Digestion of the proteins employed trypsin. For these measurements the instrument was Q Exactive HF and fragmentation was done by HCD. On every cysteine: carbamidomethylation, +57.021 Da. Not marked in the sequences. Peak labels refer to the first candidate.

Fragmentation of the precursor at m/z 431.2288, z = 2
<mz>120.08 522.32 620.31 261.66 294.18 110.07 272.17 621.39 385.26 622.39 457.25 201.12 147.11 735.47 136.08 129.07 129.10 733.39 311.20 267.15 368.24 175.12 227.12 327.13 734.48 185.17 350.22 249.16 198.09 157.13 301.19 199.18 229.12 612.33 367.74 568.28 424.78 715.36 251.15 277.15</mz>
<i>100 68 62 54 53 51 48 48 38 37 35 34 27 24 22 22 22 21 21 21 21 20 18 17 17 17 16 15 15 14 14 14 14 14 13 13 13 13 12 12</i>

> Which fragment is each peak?
120.08 F immonium; 129.07 b2; 129.10 y1-H2O; 136.08 Y immonium; 147.11 y1; 277.15 y2-NH3; 294.18 y2; 457.25 y3; 568.28 b5; 620.31 y4; 733.39 y5

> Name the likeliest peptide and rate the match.
GAIYYFK
Confidence: 99%

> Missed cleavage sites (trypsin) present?
Zero missed sites.